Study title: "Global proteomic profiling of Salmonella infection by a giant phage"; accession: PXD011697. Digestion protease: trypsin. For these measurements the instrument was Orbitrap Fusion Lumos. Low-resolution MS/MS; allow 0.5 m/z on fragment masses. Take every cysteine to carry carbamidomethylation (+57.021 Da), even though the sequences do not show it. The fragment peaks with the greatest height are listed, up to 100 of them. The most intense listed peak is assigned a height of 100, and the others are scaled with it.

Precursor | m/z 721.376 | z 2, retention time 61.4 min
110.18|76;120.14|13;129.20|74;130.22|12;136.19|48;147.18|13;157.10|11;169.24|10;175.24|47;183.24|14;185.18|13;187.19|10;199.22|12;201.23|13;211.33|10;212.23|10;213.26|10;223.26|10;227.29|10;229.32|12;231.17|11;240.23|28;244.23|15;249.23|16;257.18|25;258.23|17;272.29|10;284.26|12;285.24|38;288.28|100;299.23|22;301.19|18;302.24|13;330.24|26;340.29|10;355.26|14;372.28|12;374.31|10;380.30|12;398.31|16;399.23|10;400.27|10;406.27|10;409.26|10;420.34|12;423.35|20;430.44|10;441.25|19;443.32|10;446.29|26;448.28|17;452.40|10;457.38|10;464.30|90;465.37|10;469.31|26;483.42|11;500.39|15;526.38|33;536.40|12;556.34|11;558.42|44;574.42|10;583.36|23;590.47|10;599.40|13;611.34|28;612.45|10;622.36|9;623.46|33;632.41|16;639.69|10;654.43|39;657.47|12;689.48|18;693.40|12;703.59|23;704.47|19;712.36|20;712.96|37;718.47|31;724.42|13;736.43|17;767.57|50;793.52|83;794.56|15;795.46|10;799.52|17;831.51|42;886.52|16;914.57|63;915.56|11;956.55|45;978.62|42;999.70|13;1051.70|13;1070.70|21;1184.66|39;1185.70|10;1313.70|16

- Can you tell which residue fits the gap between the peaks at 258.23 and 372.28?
  Subtraction gives 114.05, which matches the residue mass of asparagine (N) (114.04).

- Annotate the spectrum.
  175.24,y1
423.35,y3
536.40,y4
623.46,y5
736.43,y6
793.52,y7
956.55,y8
1070.70,y9
1184.66,y10
1313.70,y11
657.47,y11 2+
258.23,b2
372.28,b3
406.27,y3-NH3
240.23,b2-H2O
355.26,b3-NH3
469.31,b4-NH3
632.41,b5-NH3
712.36,precursor-H2O 2+
120.14,Imm-F
136.19,Imm-Y
794.56,y7 13C
1185.70,y10 13C

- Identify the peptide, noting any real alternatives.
  KENNYGLSITFR, very strong

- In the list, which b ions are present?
  b2 and b3.